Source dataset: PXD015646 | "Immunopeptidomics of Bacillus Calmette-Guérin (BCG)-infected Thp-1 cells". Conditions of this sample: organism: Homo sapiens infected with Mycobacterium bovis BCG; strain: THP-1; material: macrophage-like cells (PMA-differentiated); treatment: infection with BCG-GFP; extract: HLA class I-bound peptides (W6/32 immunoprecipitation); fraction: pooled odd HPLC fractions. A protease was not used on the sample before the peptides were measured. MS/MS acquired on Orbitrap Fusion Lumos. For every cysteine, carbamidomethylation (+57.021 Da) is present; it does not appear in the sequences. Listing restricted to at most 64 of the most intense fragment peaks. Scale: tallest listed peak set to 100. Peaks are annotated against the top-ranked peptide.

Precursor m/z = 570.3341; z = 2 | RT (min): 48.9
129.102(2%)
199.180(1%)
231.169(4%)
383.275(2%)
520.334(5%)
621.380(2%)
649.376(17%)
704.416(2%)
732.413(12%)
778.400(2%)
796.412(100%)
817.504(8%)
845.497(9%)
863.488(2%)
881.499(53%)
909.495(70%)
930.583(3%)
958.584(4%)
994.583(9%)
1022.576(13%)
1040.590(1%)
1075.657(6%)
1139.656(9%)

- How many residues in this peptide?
  A total of 9 residues.

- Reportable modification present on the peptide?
  Yes, it has oxidation on M6.

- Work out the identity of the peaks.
  y2 231.169; b3 383.275; b4 520.334; a5 621.380; b5 649.376; b6-CH4SO 732.413; b6-H2O 778.400; b6 796.412; b7-CH4SO 845.497; a7 881.499; b7 909.495; b8-CH4SO 958.584; a8 994.583; b8 1022.576; parent 1139.656

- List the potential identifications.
  - RLLHEM[Oxidation]ILV | high, 99%